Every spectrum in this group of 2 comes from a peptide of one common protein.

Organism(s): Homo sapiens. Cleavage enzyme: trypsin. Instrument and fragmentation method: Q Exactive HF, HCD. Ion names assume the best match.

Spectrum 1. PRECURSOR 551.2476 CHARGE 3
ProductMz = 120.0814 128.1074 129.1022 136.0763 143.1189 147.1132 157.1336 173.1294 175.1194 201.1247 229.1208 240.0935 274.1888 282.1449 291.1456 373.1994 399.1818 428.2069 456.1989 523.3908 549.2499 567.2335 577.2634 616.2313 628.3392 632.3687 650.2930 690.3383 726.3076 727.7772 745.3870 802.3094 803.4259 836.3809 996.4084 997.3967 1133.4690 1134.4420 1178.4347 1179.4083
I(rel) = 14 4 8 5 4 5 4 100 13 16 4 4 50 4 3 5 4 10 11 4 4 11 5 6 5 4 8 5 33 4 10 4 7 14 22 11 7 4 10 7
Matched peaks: F immonium 120.0814, a2 173.1294, y1 175.1194, b2 201.1247, y2 274.1888, GGFH internal 399.1818, y4 549.2499, y8^2+ 567.2335, y5 650.2930, y12^2+ 726.3076, y6 836.3809, y7 996.4084, y8 1133.4690
Leading candidate: SLGGGFHC(+57.02)WTC(+57.02)DVR
Probability correct: 99%

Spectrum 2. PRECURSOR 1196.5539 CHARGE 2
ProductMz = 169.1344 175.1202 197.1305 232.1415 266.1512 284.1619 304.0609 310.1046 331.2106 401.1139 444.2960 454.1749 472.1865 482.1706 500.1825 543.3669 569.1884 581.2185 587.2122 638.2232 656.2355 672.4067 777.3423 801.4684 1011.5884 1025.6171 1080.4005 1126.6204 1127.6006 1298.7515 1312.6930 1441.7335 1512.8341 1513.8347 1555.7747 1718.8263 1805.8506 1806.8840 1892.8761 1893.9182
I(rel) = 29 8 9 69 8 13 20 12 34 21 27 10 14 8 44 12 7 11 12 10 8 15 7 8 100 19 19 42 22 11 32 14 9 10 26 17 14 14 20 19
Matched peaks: PV-CO internal 169.1344, y1 175.1202, PV internal 197.1305, y2 232.1415, PVS-H2O internal 266.1512, PVS internal 284.1619, b2 304.0609, y3 331.2106, b3 401.1139, y4 444.2960, a4 472.1865, b4-H2O 482.1706, b4 500.1825, y5 543.3669, b5 587.2122, b6-H2O 656.2355, y6 672.4067, y9 1011.5884, b9 1080.4005, y10 1126.6204, y11 1312.6930, y12 1441.7335, y13 1555.7747, y14 1718.8263, y15 1805.8506
Leading candidate: (+27.99)-DC(+57.02)PVSSYNEWDPLEEVIVGR
Probability correct: 90%

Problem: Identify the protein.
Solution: Glycine amidinotransferase, mitochondrial (GATM, P50440).

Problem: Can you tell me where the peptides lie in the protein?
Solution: DCPVSSYNEWDPLEEVIVGR (63-82), SLGGGFHCWTCDVR (400-413).

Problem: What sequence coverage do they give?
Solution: The coverage comes to 34 of 423 residues, or 8%.